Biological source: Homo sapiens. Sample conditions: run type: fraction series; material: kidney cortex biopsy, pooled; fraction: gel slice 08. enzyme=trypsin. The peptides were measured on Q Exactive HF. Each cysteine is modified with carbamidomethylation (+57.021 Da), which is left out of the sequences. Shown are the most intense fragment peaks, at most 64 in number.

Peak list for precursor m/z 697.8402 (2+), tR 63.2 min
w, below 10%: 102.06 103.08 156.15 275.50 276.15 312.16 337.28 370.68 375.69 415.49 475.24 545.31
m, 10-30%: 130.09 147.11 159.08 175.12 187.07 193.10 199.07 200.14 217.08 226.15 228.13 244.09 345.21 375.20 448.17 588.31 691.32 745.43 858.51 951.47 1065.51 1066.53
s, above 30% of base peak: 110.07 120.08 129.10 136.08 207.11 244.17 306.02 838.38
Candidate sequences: {"ESINLFCWTPK": 0.99}
Monoisotopic mass: 1393.6700 Da
Precursor mass error: -3.0 ppm
Matched intensity: 46%
Cleavages seen: 8 of 10
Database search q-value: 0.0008
Source protein: TBC domain-containing protein kinase-like protein (TBCK, Q8TEA7)
Protein positions: 696-706
Protein's organism: Homo sapiens
Neutral mass: 1393.666 Da
Residues whose order the peaks leave open: E1-S2, C7-W8
Annotation: 102.06 [a1+]; 120.08 [Imm-F]; 129.10 [y1-H2O+]; 130.09 [y1-NH3+]; 147.11 [y1+]; 199.07 [b2-H2O+]; 217.08 [b2+]; 226.15 [y2-H2O+]; 244.17 [y2+]; 312.16 [b3-H2O+]; 345.21 [y3+]; 448.17 [CWT internal]; 691.32 [y5+]; 838.38 [y6+]; 951.47 [y7+]; 1065.51 [y8+]
Further peaks fit a co-eluting peptide: DAGYEISLGLMPK (2+, m/z 697.36): 187.07 [b2+]; 244.09 [b3+]; 375.20 [y3+]; 545.31 [y5+]; 745.43 [y7+]; 858.51 [y8+]